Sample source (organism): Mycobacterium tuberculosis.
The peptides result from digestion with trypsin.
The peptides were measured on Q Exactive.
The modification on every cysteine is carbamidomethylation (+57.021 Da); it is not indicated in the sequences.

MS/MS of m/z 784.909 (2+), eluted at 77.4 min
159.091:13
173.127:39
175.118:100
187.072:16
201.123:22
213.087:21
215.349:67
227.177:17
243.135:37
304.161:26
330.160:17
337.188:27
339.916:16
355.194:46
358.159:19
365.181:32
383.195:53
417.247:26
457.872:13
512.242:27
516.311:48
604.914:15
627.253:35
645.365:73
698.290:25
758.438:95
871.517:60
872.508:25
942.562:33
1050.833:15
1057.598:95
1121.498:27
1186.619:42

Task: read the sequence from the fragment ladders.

Since the precursor at m/z 784.909 has charge 2+, its neutral mass is 1567.803 Da.

y series, reading in from the C-terminus, initial value water plus a proton (19.018):
y1 175.118: +156.100 = R
y2 304.161: +129.043 = E
y3 417.247: +113.086 = L/I
y4 516.311: +99.064 = V
y5 645.365: +129.054 = E
y6 758.438: +113.073 = L/I
y7 871.517: +113.079 = L/I
y8 942.562: +71.045 = A
y9 1057.598: +115.036 = D
Interval from the last y ion to the full peptide (MH+): 511.21 = residues left unassigned

Take a proton (1.007) as the start and read the b series from the N-terminus:
b 383.195: +382.188 = residues left unassigned
b 512.242: +129.047 = E
b 627.253: +115.011 = D
b 698.290: +71.037 = A

That gives {382.188}EDALLEVLER; these steps do not settle the rest. Leu and Ile weigh the same, so both are written L.

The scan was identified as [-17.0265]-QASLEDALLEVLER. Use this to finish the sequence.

[-17.0265]-QASL accounts for the 382.188 gap (calc. 382.185).
Its calculated mass is 1567.809 Da, and the precursor gives 1567.803.

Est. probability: 99%
Fragment annotation: 173.127 -> internal SL-CO | 175.118 -> y1 | 187.072 -> internal DA | 201.123 -> internal SL | 227.177 -> internal LL | 243.135 -> internal LE | 304.161 -> y2 | 355.194 -> a4 | 358.159 -> internal LED | 365.181 -> b4-H2O | 383.195 -> b4 | 417.247 -> y3 | 512.242 -> b5 | 516.311 -> y4 | 627.253 -> b6 | 645.365 -> y5 | 698.290 -> b7 | 758.438 -> y6 | 871.517 -> y7 | 942.562 -> y8 | 1057.598 -> y9 | 1186.619 -> y10